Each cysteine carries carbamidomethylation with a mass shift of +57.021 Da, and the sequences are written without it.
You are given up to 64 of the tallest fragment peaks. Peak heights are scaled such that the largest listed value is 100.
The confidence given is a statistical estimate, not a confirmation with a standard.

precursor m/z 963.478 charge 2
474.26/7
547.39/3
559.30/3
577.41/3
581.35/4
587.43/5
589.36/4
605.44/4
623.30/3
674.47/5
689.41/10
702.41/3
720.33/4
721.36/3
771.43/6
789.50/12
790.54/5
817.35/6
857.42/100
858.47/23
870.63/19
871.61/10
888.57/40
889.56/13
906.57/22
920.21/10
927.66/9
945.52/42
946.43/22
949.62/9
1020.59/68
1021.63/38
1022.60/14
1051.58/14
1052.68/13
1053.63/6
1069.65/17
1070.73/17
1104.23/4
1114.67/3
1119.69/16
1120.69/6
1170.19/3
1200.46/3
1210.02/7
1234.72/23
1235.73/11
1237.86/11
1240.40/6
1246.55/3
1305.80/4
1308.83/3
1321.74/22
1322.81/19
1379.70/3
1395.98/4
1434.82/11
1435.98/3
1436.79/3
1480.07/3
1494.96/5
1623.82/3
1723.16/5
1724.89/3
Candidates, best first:
* SVTGFLSDVYPAAADEVGK, 0.99
Modifications: none | Molecular formula: C86H132N20O30 | Calculated monoisotopic mass: 1924.9418 Da | Matched intensity: 71% | Bonds covered: 13 of 18 | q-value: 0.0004 | Precursor neutral mass: 1924.941 Da
Annotation:
b5-H2O: 474.26
y5: 547.39
a6: 577.41
b6-H2O: 587.43
b6: 605.44
b7-H2O: 674.47
y7: 689.41
b8-H2O: 789.50
b8-H2O 13C: 790.54
y9: 857.42
y9 13C: 858.47
y17++: 870.63
b9-H2O: 888.57
b9-H2O 13C: 889.56
b9: 906.57
y18++: 920.21
y10: 1020.59
y10 13C: 1021.63
b10-H2O: 1051.58
b10: 1069.65
y11: 1119.69
y11 13C: 1120.69
y12: 1234.72
y12 13C: 1235.73
b12: 1237.86
b13: 1308.83
y13: 1321.74
y13 13C: 1322.81
b14: 1379.70
y14: 1434.82
y14 13C: 1435.98
b15: 1494.96
b16: 1623.82

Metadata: The sample derives from Populus tremula x Populus alba. Recorded for this sample: strain: INRA 717-1B4; material: leaf; extract: chitin bead affinity pull-down, SDS-PAGE gel slice in-gel tryptic digest. Cleavage enzyme: trypsin. The experiment used LTQ Orbitrap Velos as its mass spectrometer. Fragment tolerance: 0.5 m/z.